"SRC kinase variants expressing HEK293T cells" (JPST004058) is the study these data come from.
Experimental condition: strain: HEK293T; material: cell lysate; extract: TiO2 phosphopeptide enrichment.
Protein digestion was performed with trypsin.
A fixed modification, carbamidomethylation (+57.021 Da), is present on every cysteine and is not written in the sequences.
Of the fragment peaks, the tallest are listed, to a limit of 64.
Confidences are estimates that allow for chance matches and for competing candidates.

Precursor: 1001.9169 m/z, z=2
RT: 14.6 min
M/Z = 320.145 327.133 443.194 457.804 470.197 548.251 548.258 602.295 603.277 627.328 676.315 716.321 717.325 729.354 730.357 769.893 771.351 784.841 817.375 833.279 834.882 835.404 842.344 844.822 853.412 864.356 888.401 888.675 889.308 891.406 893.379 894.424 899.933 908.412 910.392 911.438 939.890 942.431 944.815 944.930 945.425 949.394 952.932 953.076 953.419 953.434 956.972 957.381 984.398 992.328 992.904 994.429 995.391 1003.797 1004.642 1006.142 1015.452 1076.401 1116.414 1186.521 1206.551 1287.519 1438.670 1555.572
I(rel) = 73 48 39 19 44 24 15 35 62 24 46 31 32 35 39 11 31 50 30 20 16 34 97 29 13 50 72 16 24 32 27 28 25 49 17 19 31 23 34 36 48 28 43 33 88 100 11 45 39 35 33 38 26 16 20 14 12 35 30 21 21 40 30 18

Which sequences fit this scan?
EEQKSNTAGS[+79.9663]QSQVETEA (good, 95%)

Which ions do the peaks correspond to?
320.145 y(3), 548.258 y(5), 676.315 y(6), 716.321 b(6), 817.375 b(7), 842.344 b(15)(2+), 864.356 y(16)-NH3(2+), 888.401 b(8), 891.406 y(8), 908.412 b(17)-H3PO4(2+), 945.425 b(9), 952.932 p-H3PO4(2+), 957.381 b(17)(2+), 992.904 p-H2O(2+), 1287.519 y(12)

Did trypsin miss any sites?
n = 1; after K4.

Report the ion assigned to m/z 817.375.
Ion: b(7). m/z: 817.375. Corresponds to the first 7 residues (EEQKSNT), charge 1+.

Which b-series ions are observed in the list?
b6, b7, b8, b9, b15 and b17.